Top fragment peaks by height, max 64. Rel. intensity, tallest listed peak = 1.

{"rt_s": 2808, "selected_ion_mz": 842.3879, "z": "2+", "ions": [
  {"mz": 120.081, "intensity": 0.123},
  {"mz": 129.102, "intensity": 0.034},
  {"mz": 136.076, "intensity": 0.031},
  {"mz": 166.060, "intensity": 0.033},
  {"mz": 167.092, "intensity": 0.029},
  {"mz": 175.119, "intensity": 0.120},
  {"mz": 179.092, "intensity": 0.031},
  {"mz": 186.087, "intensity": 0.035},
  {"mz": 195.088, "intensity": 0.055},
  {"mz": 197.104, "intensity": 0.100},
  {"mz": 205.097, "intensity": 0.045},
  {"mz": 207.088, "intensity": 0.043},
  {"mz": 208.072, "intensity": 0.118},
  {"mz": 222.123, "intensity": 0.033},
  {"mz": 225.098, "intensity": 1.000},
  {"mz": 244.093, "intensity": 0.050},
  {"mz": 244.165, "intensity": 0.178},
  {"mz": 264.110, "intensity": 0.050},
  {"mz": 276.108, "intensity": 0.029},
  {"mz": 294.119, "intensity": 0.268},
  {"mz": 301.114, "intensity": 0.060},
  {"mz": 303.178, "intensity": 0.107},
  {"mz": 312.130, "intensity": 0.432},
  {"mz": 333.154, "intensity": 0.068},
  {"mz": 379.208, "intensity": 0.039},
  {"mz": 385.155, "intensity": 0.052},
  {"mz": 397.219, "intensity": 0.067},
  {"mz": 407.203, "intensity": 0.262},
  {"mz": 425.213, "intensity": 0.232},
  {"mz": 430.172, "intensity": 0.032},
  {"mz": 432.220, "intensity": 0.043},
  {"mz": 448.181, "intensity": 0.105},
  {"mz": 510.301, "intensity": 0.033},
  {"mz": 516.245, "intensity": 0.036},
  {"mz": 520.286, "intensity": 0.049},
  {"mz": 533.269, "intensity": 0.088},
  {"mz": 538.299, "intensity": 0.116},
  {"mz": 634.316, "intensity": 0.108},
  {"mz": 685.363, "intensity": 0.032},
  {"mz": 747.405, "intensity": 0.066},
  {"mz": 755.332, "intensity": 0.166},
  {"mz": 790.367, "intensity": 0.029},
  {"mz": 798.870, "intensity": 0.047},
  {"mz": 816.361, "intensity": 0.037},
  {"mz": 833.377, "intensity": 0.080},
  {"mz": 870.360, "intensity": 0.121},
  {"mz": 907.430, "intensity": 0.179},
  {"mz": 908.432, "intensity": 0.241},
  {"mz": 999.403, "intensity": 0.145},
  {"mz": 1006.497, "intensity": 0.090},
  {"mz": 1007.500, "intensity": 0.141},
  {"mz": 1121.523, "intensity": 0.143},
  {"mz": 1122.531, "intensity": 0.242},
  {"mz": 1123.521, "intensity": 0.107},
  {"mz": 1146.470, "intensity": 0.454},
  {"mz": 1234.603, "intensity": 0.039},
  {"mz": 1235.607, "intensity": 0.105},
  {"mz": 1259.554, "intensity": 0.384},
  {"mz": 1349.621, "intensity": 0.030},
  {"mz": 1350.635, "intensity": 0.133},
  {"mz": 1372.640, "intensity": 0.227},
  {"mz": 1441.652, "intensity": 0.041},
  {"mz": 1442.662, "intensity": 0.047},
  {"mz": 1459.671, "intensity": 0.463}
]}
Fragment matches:
175.12: y1 +R
755.33: y5
870.36: y6 +D
999.40: y7 +E
1146.47: y8 +F
1259.55: y9 +I
1372.64: y10 +I
1459.67: y11 +S
798.87: y12^2 +H
225.10: b2 +SH
312.13: b3 +S
425.21: b4 +I
538.30: b5 +I
685.36: b6 +F
1441.65: y11-H2O
207.09: b2-H2O
294.12: b3-H2O
407.20: b4-H2O
520.29: b5-H2O
197.10: a2
397.22: a4
510.30: a5
833.38: prec-H2O^2
120.08: immonium F
1442.66: y11-H2O M+1
Rank 1: SHSIIFEDC[+57.0215]C[+57.0215]FLR
Probability: 99%
Close rivals: nothing close
PTMs: carbamidomethylation on C9 and carbamidomethylation on C10
Calculated mass: 1682.7545 Da
Mass error: +4.0 ppm
Explained intensity: 62%
Backbone bonds with an ion: 9 of 12
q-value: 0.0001
Apparently also in the isolation window: FGQDLDVC[+57.0215]LTTEQR [z=2] - b2 205.10, y2 303.18, b3 333.15, y3 432.22, b4 448.18, y4 533.27, y5 634.32, y6 747.41, y7 907.43, y8 1006.50, y9 1121.52, y10 1234.60

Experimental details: The analysed material came from Psylliodes chrysocephalus. The sample: material: whole body, adult females (pool of 4). Enzymatic digestion was performed using trypsin. Instrument: Q Exactive, HCD.